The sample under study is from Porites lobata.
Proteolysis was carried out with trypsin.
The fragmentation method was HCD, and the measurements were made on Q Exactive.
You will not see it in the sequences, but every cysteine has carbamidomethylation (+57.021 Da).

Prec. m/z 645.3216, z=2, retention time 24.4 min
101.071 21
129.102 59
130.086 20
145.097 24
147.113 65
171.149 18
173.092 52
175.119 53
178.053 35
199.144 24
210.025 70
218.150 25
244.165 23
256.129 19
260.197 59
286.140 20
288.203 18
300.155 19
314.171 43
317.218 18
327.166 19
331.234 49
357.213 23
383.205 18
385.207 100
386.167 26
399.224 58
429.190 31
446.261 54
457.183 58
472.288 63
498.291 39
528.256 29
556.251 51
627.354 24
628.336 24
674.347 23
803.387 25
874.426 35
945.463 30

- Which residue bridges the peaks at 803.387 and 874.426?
  The peaks are 71.039 apart, matching alanine (A) with residue mass 71.037.

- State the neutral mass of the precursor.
  From (m/z − 1.00728) × 2 we get 1288.629 Da.

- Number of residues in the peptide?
  It has 13 residues.

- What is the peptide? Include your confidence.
  1. TATAAAESDPTVR - secure

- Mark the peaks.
  145.097 a2, 173.092 b2, 175.119 y1, 256.129 b3-18, 327.166 b4-18, 472.288 y4, 674.347 y6, 803.387 y7, 874.426 y8, 945.463 y9

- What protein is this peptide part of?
  DnaJ homolog subfamily C member 2 (PLOB_00041893, A0ABN8PHD2), residues 528 to 540.

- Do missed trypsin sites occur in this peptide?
  It has none.